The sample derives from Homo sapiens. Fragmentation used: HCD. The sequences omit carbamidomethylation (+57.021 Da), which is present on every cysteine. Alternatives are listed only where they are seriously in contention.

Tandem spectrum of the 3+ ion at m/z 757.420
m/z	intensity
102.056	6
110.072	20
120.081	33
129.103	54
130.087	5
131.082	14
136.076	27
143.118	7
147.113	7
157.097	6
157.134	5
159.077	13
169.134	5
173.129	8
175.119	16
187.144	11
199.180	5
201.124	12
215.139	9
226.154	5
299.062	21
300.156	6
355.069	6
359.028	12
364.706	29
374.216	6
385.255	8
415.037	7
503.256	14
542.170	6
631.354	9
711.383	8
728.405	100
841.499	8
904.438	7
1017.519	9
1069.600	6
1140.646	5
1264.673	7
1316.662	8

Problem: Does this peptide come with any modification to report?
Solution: No, none.

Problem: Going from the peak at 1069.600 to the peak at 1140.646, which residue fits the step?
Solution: The gap is 71.046, which matches alanine (A), residue mass 71.037.

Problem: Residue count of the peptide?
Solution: Residue count: 21.

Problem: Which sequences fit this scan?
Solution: SASSTNLKDILADLIPKEQAR [very strong]

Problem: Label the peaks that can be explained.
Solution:
- 102.06: imm. E
- 131.08: a2
- 159.08: b2
- 175.12: y1
- 226.15: internal-PK
- 300.16: internal-LAD
- 364.71: y6++
- 374.22: y3
- 503.26: y4
- 631.35: y5
- 711.38: y6-NH3
- 728.41: y6
- 841.50: y7
- 904.44: b9
- 1017.52: b10
- 1069.60: y9
- 1140.65: y10
- 1316.66: b13

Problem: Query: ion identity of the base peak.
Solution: Identity of m/z 728.405: y6 - the last 6 residues (PKEQAR), charge 1+.

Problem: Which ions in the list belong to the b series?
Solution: b2, b9, b10 and b13.

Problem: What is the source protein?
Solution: Citrate synthase, mitochondrial (CS, O75390), residues 27 to 47.

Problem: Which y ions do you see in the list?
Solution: y1, y3, y4, y5, y6, y7, y9 and y10.